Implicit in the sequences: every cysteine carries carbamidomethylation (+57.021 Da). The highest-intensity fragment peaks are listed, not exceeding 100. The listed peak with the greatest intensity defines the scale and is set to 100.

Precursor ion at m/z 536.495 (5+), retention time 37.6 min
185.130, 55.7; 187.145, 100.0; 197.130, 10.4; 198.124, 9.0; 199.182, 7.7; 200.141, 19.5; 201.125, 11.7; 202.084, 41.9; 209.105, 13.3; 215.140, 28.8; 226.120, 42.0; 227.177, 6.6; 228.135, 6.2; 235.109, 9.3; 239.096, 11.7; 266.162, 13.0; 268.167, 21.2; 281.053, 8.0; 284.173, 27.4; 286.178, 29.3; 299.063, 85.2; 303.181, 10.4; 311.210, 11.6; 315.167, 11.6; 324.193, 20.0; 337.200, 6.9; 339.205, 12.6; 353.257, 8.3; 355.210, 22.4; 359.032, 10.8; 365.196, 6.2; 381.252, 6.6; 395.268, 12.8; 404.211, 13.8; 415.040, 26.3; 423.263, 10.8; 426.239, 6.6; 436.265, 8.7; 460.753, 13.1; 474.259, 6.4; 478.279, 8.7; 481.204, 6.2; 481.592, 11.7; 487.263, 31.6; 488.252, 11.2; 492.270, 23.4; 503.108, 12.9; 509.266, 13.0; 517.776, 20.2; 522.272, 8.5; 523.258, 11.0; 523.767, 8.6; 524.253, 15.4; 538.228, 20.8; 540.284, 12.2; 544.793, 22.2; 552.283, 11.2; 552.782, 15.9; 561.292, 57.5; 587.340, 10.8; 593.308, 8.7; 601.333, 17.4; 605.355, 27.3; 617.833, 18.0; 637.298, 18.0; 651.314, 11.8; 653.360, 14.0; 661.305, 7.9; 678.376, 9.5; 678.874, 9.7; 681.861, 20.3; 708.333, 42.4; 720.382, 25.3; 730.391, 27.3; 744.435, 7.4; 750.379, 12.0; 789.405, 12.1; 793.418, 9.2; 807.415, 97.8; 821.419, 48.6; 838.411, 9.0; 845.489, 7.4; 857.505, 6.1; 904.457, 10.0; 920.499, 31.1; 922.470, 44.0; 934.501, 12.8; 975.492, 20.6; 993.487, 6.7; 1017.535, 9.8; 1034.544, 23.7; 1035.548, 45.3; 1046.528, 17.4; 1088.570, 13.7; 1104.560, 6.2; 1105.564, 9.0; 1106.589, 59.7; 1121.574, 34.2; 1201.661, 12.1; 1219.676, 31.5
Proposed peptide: ALTLAVGHLDDLPGALSNLSDLHAHK 0.99
Modified residues: none | Formula: C118H192N34O37 | Calculated mass: 2677.4188 Da | Bonds covered: 15 of 25 | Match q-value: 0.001 | Termini: one end was not made by the enzyme
Identified fragments:
b2	185.130
int LT-CO	187.145
int LT-H2O	197.130
int NL-CO	200.141
int LS	201.125
int SN	202.084
int HA	209.105
int LT	215.140
int PGA	226.120
int NL	228.135
y2-H2O	266.162
b3-H2O	268.167
y2	284.173
b3	286.178
y5^2	303.181
int LSN	315.167
y3-H2O	337.200
int LPGA	339.205
y3	355.210
int AVGH	365.196
b4-H2O	381.252
y7^2	404.211
int PGALS	426.239
y8^2	460.753
y4-H2O	474.259
int HLDD	481.204
y14^3	487.263
y4	492.270
y9-NH3^2	509.266
y9^2	517.776
int PGALSN	540.284
b11-H2O^2	544.793
y10-H2O^2	552.283
y10-NH3^2	552.782
y10^2	561.292
b12-H2O^2	601.333
y5	605.355
y11^2	617.833
b14-H2O^2	678.376
b14-H2O^2+i	678.874
y13^2	681.861
y6	720.382
y14^2	730.391
y7-H2O	789.405
y7	807.415
y8	920.499
y9	1034.544
b11-H2O	1088.570
b11	1106.589
y10	1121.574
b12-H2O	1201.661
b12	1219.676

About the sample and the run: The sample under study is from Equus caballus. Proteolysis was carried out with trypsin. Peptides were fragmented with HCD and the spectra were recorded on Q Exactive HF.